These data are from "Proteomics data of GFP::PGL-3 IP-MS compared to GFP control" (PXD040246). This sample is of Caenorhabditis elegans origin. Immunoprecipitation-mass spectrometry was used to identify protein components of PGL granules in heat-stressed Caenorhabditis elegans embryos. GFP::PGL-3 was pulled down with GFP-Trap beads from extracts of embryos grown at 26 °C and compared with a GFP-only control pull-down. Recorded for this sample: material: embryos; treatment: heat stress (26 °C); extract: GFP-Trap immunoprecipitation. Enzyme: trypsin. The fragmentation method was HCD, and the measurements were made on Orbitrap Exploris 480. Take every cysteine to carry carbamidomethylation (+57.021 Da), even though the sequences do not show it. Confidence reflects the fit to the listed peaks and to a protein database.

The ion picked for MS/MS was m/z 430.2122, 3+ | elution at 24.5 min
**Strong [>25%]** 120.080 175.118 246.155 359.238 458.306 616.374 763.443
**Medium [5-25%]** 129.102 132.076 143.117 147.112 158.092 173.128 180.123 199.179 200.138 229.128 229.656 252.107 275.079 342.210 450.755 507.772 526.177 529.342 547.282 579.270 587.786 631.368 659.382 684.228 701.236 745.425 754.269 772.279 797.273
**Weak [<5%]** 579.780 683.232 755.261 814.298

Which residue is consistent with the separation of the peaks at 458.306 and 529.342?
The gap equals 71.036 and corresponds to alanine (A), which has a residue mass of 71.037.

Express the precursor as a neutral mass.
It is 1287.615 Da, since (m/z − 1.00728) × 3 gives that value.

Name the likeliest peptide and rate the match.
NCNHFSAVLAR
Probability correct: 0.99

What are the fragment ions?
y1 (175.118); y2 (246.155); y3 (359.238); y3++ (180.123); y4 (458.306); y4++ (229.656); y5 (529.342); y6 (616.374); y7 (763.443); y8++ (450.755); y9++ (507.772); y10++ (587.786); b2 (275.079); b4 (526.177); y1-NH3 (158.092); y2-NH3 (229.128); y3-NH3 (342.210); y7-H2O (745.425); y10-NH3++ (579.270); int(NH) (252.107); immonium F (120.080)

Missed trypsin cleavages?
No missed sites.

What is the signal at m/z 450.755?
The peak at m/z 450.755 is assigned to y8++, which represents the last 8 residues (HFSAVLAR), charge 2+.